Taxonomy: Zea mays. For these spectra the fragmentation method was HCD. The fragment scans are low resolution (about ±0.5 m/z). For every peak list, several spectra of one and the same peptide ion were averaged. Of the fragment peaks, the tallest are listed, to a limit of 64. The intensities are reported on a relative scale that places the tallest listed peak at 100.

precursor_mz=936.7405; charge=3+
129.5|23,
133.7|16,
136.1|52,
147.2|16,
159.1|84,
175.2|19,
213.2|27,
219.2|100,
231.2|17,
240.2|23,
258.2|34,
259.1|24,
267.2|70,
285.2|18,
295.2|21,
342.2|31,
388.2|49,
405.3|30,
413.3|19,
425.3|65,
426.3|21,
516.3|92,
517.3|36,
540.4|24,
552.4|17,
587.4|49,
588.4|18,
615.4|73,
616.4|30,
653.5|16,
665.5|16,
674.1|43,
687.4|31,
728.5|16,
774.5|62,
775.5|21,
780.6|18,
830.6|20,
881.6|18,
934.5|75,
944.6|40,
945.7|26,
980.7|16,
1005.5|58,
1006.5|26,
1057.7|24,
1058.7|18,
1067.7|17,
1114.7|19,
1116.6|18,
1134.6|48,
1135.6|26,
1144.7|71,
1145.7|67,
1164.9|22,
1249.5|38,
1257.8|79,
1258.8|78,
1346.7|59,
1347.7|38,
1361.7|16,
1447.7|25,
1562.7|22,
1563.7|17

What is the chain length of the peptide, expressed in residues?
The peptide is 23 residues long.

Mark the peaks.
175.2 -> y1 +R | 425.3 -> y3 +YS | 213.2 -> y3^2 | 540.4 -> y4 +D | 687.4 -> y5 +F | 774.5 -> y6 +S | 934.5 -> y7 +C(cam) | 1005.5 -> y8 +A | 1134.6 -> y9 +E | 1249.5 -> y10 +D | 1346.7 -> y11 +P | 674.1 -> y11^2 | 1447.7 -> y12 +T | 1562.7 -> y13 +D | 980.7 -> y16^2 +HFI | 1164.9 -> y20^2 | 1257.8 -> y21^2 +W | 295.2 -> b2 +YM | 1361.7 -> b11 | 780.6 -> b13^2 +TP | 1116.6 -> y9-18 | 267.2 -> a2 | 136.1 -> imm Y | 159.1 -> imm W | 426.3 -> y3 M+1 | 775.5 -> y6 M+1 | 1006.5 -> y8 M+1 | 1135.6 -> y9 M+1 | 1347.7 -> y11 M+1 | 1563.7 -> y13 M+1

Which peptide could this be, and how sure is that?
  YMWTGPLHFIDTPDEAC(cam)SFDYSR 0.99